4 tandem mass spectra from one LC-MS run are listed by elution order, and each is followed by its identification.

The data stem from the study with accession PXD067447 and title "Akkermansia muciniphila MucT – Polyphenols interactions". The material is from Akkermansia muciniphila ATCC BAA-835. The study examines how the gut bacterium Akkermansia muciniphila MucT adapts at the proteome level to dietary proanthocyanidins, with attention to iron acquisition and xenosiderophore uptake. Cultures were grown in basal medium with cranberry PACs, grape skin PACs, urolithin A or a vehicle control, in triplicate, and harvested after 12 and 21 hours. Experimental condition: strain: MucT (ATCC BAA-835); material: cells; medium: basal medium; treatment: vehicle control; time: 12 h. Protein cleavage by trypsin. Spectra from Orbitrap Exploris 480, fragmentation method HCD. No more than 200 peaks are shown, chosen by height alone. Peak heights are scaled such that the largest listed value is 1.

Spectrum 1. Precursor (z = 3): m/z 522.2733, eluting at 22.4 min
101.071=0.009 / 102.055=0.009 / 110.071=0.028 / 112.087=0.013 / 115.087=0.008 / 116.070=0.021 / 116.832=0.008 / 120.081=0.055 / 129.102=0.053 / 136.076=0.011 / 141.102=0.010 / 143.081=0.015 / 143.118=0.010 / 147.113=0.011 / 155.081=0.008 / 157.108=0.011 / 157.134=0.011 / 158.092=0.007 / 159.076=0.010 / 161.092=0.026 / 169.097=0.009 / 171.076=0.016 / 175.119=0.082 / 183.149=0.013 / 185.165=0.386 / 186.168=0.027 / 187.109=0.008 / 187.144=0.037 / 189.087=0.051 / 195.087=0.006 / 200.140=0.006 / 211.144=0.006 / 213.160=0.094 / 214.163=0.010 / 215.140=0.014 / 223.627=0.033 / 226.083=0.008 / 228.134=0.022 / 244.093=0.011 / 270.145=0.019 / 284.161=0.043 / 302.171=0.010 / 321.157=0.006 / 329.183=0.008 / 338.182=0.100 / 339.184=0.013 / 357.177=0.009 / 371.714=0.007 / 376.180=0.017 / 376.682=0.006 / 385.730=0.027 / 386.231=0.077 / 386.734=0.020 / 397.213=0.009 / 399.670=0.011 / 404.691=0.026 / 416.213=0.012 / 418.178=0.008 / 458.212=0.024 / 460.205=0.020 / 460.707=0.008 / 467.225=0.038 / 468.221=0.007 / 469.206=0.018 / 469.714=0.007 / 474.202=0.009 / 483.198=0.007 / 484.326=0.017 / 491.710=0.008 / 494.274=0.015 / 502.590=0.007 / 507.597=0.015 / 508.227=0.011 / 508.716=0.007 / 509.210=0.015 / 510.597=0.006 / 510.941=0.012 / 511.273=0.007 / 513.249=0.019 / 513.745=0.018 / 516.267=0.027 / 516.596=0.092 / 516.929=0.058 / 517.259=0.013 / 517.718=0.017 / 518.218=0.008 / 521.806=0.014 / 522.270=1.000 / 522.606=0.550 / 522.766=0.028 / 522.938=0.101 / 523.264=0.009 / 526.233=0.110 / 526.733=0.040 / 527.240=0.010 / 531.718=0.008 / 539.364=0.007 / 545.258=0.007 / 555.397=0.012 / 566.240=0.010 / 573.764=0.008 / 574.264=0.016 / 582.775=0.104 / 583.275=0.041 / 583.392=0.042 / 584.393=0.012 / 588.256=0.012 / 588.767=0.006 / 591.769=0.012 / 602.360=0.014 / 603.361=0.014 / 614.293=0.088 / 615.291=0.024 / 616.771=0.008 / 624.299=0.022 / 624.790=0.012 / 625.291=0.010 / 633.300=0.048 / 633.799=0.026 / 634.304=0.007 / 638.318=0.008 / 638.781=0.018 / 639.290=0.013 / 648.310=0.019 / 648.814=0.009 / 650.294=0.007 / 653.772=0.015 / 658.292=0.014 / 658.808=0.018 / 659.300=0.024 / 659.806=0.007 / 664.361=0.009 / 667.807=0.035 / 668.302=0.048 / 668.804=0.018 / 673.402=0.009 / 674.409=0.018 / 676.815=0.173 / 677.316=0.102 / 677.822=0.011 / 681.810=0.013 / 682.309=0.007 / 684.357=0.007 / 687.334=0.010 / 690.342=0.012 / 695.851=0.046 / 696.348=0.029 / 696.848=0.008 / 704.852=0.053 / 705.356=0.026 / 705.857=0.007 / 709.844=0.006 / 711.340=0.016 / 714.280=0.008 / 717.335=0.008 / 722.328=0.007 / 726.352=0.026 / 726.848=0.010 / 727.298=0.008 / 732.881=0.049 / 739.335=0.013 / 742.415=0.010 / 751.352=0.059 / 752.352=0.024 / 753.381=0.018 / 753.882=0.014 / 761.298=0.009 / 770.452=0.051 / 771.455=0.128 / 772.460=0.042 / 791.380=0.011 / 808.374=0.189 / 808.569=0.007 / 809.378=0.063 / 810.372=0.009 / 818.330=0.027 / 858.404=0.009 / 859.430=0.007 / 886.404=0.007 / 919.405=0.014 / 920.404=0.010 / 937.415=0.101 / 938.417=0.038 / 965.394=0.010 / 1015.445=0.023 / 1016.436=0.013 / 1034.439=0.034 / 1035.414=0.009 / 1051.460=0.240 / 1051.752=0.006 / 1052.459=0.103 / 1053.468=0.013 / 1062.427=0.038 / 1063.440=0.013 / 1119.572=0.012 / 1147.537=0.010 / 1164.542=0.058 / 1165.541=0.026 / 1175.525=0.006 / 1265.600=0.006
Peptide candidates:
#1 RLITVFGCGGDRDR [confident]
Chemical formula: C65H109N23O20S
Monoisotopic mass: 1563.7940 Da
Share of listed intensity explained: 36%
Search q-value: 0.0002
Matched peaks: 522.270 -> p 3+, 522.606 -> p 3+ isotope, 522.938 -> p 3+ 2nd isotope, 516.596 -> p-NH3 3+, 175.119 -> y1, 516.929 -> p-NH3 3+ isotope, 120.081 -> imm(F), 704.852 -> y13 2+, 770.452 -> b7-NH3, 695.851 -> b13 2+, 583.392 -> b5, 223.627 -> y3 2+, 696.348 -> b13 2+ isotope, 516.267 -> p-H2O 3+, 385.730 -> b7-NH3 2+, 818.330 -> y8-NH3, 705.356 -> y13 2+ isotope, 648.310 -> y12 2+, 484.326 -> b4, 658.292 -> y6-NH3, 517.259 -> p-NH3 3+ 2nd isotope, 112.087 -> imm(R-NH3), 584.393 -> b5 isotope, 1119.572 -> b11, 555.397 -> a5, 591.769 -> y11 2+, 157.108 -> y1-H2O, 965.394 -> y9-NH3, 687.334 -> b13-NH3 2+, 648.814 -> y12 2+ isotope, 761.298 -> y7-NH3, 696.848 -> b13 2+ 2nd isotope, 491.710 -> y9 2+, 418.178 -> y8 2+, 158.092 -> y1-NH3, 483.198 -> y9-NH3 2+, 705.857 -> y13 2+ 2nd isotope
Probably co-isolated: LVSTINEGHFEYR [z=3] - 213.160 -> b2, 338.182 -> y2, 467.225 -> y3, 614.293 -> y4, 751.352 -> y5, 808.374 -> y6, 937.415 -> y7, 1051.460 -> y8, 1164.542 -> y9

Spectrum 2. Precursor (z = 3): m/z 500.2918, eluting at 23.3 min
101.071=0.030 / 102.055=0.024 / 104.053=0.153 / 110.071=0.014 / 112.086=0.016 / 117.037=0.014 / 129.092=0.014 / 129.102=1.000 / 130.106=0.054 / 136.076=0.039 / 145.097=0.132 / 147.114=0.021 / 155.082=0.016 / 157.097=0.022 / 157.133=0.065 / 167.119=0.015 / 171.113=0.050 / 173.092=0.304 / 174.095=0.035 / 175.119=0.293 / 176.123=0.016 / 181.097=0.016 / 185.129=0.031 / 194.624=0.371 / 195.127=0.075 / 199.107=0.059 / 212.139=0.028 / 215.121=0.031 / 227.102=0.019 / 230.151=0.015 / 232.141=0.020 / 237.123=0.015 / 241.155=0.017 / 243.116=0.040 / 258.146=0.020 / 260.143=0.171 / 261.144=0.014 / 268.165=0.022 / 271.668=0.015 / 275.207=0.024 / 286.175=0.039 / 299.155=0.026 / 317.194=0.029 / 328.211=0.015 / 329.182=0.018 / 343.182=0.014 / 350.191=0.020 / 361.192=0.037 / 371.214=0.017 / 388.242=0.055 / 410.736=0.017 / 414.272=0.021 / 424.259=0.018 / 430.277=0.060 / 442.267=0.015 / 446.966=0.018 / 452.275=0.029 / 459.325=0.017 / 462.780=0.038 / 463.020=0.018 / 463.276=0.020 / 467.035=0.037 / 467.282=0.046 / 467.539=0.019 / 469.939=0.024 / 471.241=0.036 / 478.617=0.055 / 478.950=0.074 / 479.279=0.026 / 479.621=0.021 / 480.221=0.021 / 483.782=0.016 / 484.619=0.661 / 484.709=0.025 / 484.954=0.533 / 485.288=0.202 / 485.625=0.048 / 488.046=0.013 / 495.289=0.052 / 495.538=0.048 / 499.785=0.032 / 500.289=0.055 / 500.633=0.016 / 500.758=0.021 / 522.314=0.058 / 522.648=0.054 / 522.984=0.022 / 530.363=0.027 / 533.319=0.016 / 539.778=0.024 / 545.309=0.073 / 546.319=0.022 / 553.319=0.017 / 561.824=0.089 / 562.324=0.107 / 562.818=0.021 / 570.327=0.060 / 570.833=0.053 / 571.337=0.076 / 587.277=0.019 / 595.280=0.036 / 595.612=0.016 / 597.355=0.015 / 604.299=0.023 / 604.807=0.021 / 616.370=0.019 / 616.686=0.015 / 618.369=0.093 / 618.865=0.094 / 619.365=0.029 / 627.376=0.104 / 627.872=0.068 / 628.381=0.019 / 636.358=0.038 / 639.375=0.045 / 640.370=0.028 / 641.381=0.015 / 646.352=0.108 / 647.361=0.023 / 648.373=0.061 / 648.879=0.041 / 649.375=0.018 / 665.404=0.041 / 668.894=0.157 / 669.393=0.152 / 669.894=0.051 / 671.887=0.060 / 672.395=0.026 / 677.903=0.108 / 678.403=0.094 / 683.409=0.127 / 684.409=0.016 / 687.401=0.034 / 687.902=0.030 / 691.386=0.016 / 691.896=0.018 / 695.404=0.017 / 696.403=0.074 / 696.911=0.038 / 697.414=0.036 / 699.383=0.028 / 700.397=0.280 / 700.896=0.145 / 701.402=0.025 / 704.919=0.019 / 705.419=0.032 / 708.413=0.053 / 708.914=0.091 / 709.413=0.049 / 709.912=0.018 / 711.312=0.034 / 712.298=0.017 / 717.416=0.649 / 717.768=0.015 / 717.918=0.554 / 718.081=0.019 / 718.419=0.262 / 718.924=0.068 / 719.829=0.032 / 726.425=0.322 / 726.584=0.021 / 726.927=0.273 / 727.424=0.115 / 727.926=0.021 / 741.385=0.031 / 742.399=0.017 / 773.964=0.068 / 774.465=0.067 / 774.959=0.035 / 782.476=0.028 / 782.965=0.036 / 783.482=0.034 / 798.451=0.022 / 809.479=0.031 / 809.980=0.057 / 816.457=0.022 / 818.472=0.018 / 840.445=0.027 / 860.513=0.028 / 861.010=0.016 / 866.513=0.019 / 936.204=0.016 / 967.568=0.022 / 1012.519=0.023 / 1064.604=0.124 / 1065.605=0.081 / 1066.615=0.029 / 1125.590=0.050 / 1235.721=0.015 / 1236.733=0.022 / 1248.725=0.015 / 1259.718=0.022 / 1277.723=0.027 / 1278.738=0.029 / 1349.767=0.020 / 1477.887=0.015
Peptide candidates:
#1 SGKTPVLVATDIAAR [probable]
Chemical formula: C65H115N19O21
Monoisotopic mass: 1497.8515 Da
Share of listed intensity explained: 10%
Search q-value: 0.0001
Matched peaks: 175.119 -> y1, 683.409 -> b7, 646.352 -> y6, 677.903 -> y13 2+, 678.403 -> y13 2+ isotope, 545.309 -> y5, 430.277 -> y4, 570.327 -> b6, 500.289 -> p 3+, 665.404 -> b7-H2O, 452.275 -> y13 3+, 317.194 -> y3, 782.476 -> b8, 699.383 -> y7-H2O, 647.361 -> y6 isotope, 816.457 -> y8, 798.451 -> y8-H2O, 350.191 -> y7-H2O 2+, 176.123 -> y1 isotope, 112.086 -> imm(R-NH3), 684.409 -> b7 isotope

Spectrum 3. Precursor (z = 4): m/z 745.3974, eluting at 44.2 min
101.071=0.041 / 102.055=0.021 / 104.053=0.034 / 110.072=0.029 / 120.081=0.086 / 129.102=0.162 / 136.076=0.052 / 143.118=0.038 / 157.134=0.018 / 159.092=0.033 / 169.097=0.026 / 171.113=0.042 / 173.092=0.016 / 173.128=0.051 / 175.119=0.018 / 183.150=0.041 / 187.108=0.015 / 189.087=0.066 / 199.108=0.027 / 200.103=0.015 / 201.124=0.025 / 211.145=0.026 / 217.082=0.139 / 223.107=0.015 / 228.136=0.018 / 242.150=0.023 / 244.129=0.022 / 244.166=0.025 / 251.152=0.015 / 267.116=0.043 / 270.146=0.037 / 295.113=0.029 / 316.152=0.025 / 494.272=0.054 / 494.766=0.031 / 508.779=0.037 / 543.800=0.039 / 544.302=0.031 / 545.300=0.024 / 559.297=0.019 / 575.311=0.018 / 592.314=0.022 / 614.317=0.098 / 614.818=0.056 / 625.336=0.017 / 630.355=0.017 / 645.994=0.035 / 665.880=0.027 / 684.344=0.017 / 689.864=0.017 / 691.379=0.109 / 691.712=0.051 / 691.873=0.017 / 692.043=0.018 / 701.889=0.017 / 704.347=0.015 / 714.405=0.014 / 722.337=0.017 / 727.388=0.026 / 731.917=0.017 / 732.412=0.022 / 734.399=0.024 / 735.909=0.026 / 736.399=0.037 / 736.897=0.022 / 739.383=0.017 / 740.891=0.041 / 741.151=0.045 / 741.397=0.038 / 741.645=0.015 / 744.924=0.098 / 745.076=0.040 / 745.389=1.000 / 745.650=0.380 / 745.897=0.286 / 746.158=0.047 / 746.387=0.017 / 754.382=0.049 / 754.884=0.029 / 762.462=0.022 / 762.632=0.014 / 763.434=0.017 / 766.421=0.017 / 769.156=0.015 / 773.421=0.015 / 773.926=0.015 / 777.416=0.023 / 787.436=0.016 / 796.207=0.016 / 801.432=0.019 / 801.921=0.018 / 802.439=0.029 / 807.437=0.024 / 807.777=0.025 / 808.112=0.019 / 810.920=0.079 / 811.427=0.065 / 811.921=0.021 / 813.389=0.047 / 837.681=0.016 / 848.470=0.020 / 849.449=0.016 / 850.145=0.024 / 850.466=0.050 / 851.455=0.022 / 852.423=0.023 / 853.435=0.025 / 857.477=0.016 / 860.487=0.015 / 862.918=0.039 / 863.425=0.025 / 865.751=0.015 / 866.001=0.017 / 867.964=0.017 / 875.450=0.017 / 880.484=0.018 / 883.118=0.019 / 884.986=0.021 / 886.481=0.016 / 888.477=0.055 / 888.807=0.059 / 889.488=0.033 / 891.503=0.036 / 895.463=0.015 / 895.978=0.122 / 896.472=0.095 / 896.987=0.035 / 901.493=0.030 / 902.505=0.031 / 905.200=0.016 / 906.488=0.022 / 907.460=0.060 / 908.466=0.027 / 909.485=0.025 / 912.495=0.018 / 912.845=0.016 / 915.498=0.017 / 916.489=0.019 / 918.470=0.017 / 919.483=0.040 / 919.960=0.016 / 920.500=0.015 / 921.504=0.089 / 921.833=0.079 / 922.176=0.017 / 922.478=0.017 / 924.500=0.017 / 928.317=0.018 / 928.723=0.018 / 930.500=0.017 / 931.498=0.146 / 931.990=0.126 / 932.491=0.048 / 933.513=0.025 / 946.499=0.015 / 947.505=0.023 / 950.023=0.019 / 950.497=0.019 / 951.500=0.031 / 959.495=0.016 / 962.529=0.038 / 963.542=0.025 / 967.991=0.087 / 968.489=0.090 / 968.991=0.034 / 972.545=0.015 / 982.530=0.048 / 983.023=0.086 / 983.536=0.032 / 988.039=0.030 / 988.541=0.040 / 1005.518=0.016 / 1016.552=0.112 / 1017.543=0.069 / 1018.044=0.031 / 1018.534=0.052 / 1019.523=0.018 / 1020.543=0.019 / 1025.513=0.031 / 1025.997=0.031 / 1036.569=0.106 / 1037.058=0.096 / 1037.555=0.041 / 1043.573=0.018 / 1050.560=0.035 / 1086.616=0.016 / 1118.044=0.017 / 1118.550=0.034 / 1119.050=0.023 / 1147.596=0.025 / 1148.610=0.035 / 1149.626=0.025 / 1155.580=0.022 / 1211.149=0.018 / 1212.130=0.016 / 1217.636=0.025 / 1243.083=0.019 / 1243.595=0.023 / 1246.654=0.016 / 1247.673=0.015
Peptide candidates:
#1 SEVDKYGKPLAGIIEETWAEFSRKPK [confident]
Chemical formula: C136H212N34O41
Monoisotopic mass: 2977.5549 Da
Share of listed intensity explained: 33%
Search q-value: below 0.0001
Matched peaks: 129.102 -> y1-H2O, 931.498 -> y16 2+, 217.082 -> b2, 895.978 -> y15 2+, 691.379 -> y18 3+, 1036.569 -> y18 2+, 614.317 -> b12-H2O 2+, 896.472 -> y15 2+ isotope, 921.504 -> y24 3+, 120.081 -> imm(F), 921.833 -> y24 3+ isotope, 810.920 -> y13 2+, 189.087 -> a2, 811.427 -> y13 2+ isotope, 907.460 -> b8, 888.807 -> y23 3+ isotope, 614.818 -> b12-H2O 2+ isotope, 888.477 -> y23 3+, 136.076 -> imm(Y), 691.712 -> y18 3+ isotope, 754.382 -> y12 2+, 741.151 -> p-NH3 4+, 171.113 -> internal GI, 740.891 -> p-H2O 4+, 183.150 -> internal PL-CO, 988.541 -> y17 2+ isotope, 741.397 -> p-NH3 4+ isotope, 962.529 -> y8, 143.118 -> internal GI-CO, 736.399 -> b14 2+, 891.503 -> y7, 1148.610 -> y9, 159.092 -> imm(W), 988.039 -> y17 2+, 754.884 -> y12 2+ isotope, 908.466 -> b8 isotope, 211.145 -> internal PL, 316.152 -> b3, 807.777 -> y21 3+ isotope, 244.166 -> y2, 850.145 -> y22 3+, 807.437 -> y21 3+, 242.150 -> internal LAG, 736.897 -> b14 2+ isotope, 244.129 -> internal DK, 762.462 -> y6, 102.055 -> imm(E), 808.112 -> y21 3+ 2nd isotope, 559.297 -> b10 2+, 692.043 -> y18 3+ 2nd isotope, 801.921 -> y13-H2O 2+, 922.478 -> y16-H2O 2+, 689.864 -> y11 2+, 625.336 -> y10 2+, 722.337 -> b6, 741.645 -> p-NH3 4+ 2nd isotope
Probably co-isolated: TPAPVAALHEVMPAAFNELVR [z=3] - 175.119 -> y1, 199.108 -> b2, 270.146 -> b3, 630.355 -> y5, 1016.552 -> y9, 1147.596 -> y10, 1217.636 -> b12, 1246.654 -> y11

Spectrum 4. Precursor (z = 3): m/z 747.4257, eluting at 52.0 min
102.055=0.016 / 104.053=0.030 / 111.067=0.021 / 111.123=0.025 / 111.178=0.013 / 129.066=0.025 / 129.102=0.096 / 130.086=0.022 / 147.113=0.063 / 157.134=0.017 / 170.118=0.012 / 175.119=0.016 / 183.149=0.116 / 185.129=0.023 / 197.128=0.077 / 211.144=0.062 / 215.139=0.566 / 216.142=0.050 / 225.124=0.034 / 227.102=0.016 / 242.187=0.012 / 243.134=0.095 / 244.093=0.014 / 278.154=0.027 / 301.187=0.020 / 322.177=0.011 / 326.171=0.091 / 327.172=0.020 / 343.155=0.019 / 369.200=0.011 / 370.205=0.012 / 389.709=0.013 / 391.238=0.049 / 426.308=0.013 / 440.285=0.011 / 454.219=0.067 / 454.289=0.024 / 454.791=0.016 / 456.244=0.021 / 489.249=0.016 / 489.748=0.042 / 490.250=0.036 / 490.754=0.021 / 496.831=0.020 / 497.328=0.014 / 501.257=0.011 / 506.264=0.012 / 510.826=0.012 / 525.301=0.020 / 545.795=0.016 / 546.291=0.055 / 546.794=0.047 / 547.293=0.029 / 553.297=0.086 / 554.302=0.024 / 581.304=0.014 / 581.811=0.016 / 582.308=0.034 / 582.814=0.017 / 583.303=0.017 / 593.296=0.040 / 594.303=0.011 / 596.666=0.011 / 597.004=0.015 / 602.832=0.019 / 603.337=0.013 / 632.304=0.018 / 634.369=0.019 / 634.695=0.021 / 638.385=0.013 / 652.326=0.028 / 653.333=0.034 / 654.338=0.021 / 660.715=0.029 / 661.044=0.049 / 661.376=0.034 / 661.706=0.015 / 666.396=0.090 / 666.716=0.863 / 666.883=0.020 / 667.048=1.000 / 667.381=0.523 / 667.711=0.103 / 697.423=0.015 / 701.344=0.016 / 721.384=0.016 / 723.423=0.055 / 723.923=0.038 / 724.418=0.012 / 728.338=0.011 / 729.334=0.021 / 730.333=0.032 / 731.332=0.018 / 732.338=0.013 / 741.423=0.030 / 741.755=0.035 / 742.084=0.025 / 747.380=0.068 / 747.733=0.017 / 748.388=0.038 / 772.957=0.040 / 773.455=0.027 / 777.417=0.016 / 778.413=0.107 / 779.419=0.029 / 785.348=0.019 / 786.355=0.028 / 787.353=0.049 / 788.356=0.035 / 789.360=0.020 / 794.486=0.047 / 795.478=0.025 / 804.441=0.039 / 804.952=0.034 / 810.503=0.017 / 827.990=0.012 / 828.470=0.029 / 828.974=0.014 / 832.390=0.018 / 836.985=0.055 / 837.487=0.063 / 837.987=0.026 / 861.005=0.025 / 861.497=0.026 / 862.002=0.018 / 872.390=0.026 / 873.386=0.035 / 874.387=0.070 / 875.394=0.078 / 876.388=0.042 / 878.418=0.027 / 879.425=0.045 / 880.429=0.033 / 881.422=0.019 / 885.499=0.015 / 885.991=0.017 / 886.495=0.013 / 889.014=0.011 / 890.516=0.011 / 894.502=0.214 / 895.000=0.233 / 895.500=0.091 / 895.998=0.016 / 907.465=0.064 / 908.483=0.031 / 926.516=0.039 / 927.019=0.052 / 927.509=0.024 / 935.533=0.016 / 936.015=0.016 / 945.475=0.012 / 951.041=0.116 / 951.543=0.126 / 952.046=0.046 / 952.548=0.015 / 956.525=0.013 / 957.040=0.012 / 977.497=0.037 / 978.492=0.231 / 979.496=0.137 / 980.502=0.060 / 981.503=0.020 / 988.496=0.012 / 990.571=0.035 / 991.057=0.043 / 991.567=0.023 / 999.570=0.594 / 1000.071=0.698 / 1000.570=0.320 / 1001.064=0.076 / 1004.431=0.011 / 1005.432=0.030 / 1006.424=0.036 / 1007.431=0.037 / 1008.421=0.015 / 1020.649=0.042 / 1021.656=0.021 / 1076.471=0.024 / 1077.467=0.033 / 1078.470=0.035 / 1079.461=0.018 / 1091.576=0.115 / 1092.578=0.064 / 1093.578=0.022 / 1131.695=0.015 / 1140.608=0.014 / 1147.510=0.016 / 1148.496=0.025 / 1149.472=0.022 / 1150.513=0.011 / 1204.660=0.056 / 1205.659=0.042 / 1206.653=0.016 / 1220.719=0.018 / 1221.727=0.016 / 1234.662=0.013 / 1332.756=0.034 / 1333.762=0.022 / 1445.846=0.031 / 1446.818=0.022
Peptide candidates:
#1 EIPLDQVLKILAEGKSDLMK [confident]
Chemical formula: C100H174N24O31S
Monoisotopic mass: 2239.2498 Da
Share of listed intensity explained: 75%
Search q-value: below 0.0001
Matched peaks: 667.048 -> y18 3+ isotope, 666.716 -> y18 3+, 1000.071 -> y18 2+ isotope, 999.570 -> y18 2+, 215.139 -> a2, 667.381 -> y18 3+ 2nd isotope, 1000.570 -> y18 2+ 2nd isotope, 895.000 -> y16 2+ isotope, 978.492 -> y9, 894.502 -> y16 2+, 979.496 -> y9 isotope, 951.543 -> y17 2+ isotope, 183.149 -> internal IP-CO, 951.041 -> y17 2+, 1091.576 -> y10, 778.413 -> y7, 667.711 -> y18 3+ 3rd isotope, 129.102 -> y1-H2O, 243.134 -> b2, 326.171 -> internal PLD, 895.500 -> y16 2+ 2nd isotope, 553.297 -> internal PLDQV, 1001.064 -> y18 2+ 3rd isotope, 1092.578 -> y10 isotope, 147.113 -> y1, 837.487 -> y15 2+ isotope, 211.144 -> internal IP, 980.502 -> y9 2nd isotope, 1204.660 -> y11, 723.423 -> y13 2+, 836.985 -> y15 2+, 546.291 -> y10 2+, 216.142 -> a2 isotope, 391.238 -> y3, 546.794 -> y10 2+ isotope, 952.046 -> y17 2+ 2nd isotope, 991.057 -> y18-NH3 2+, 489.748 -> y9 2+, 1205.659 -> y11 isotope, 593.296 -> y5, 772.957 -> y14 2+, 723.923 -> y13 2+ isotope, 490.250 -> y9 2+ isotope, 741.755 -> p-H2O 3+ isotope, 990.571 -> y18-H2O 2+, 1332.756 -> y12, 225.124 -> b2-H2O, 1445.846 -> y13, 741.423 -> p-H2O 3+, 104.053 -> imm(M), 828.470 -> y15-NH3 2+, 547.293 -> y10 2+ 2nd isotope, 779.419 -> y7 isotope, 278.154 -> y2, 773.455 -> y14 2+ isotope, 837.987 -> y15 2+ 2nd isotope, 742.084 -> p-H2O 3+ 2nd isotope, 554.302 -> internal PLDQV isotope, 185.129 -> internal LA, 991.567 -> y18-NH3 2+ isotope, 130.086 -> y1-NH3, 1093.578 -> y10 2nd isotope, 1333.762 -> y12 isotope, 490.754 -> y9 2+ 2nd isotope, 456.244 -> internal LDQV, 666.883 -> y12 2+, 327.172 -> internal PLD isotope, 981.503 -> y9 3rd isotope, 602.832 -> y11 2+, 157.134 -> internal LA-CO, 895.998 -> y16 2+ 3rd isotope, 1206.653 -> y11 2nd isotope, 777.417 -> b7-H2O, 102.055 -> a1, 952.548 -> y17 2+ 3rd isotope, 885.499 -> y16-H2O 2+, 828.974 -> y15-NH3 2+ isotope, 244.093 -> internal DQ, 426.308 -> internal KILA, 389.709 -> y7 2+, 603.337 -> y11 2+ isotope, 506.264 -> y4, 242.187 -> internal LK, 724.418 -> y13 2+ 2nd isotope, 322.177 -> b3-H2O, 594.303 -> y5 isotope